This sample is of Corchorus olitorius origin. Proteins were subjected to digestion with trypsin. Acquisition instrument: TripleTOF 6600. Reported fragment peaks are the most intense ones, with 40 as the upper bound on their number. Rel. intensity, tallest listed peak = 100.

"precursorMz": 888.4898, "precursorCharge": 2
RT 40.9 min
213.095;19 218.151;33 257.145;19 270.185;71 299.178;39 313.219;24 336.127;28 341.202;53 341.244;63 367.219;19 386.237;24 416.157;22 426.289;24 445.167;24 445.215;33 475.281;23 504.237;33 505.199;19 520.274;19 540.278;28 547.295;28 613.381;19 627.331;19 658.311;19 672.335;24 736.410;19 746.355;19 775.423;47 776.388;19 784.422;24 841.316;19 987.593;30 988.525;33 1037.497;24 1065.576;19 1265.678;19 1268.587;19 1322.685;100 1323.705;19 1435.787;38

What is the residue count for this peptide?
17 amino acid residues.

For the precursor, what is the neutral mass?
Neutral mass: 1774.965 Da; formula: (m/z − 1.00728) × 2.

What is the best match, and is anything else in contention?
- LGVAIGDYVLDLSEIAK	99%

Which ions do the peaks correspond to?
y2 at 218.15, b3 at 270.19, internal-GDY at 336.13, y7 at 775.42, y9 at 987.59, y11 at 1265.68, y12 at 1322.69, y12 isotope at 1323.71, y13 at 1435.79

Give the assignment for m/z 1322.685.
m/z 1322.685 is identified as y12, representing the last 12 residues (GDYVLDLSEIAK), charge 1+.